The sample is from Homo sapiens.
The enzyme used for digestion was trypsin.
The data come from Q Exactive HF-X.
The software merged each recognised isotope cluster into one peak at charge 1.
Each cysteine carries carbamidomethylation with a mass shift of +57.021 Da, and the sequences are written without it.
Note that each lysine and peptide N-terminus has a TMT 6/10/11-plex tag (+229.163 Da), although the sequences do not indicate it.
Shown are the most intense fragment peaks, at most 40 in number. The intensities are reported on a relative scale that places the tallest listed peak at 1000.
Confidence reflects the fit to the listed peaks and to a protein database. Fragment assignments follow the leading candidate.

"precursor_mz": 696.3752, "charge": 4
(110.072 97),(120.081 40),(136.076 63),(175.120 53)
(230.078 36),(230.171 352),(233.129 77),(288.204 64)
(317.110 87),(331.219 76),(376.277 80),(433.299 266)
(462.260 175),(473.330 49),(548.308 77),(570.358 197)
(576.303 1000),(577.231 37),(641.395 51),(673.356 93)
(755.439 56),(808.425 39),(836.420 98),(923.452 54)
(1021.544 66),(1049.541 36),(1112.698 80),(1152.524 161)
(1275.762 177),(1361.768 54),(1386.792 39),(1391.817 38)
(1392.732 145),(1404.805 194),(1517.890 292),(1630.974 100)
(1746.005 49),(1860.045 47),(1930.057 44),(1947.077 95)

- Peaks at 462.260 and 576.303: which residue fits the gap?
  Measured gap 114.043 versus residue mass 114.043: a match to asparagine (N).

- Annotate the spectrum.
  376.277: y1 | 433.299: y2 | 570.358: y3 | 641.395: y4 | 755.439: y5 | 1112.698: y6 | 1275.762: y7 | 1404.805: y8 | 1517.890: y9 | 1630.974: y10 | 1746.005: y11 | 1860.045: y12 | 1947.077: y13 | 331.219: b1 | 462.260: b2 | 576.303: b3 | 673.356: b4 | 836.420: b5 | 923.452: b6 | 1152.524: b8 | 1386.792: y8-18 | 1930.057: y13-17 | 548.308: a3 | 808.425: a5 | 230.078: internal-ND | 317.110: internal-SND | 577.231: internal-PYSND | 110.072: immonium H | 136.076: immonium Y | 230.171: cleaved tag

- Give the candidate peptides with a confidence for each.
  TMNPYSNDILEYKNAHGK
Assignment confidence: 99%

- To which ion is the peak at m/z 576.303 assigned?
  m/z: 576.303 | Ion: b3 | Description: the first 3 residues (TMN), charge 1+

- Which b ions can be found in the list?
  b1, b2, b3, b4, b5, b6 and b8.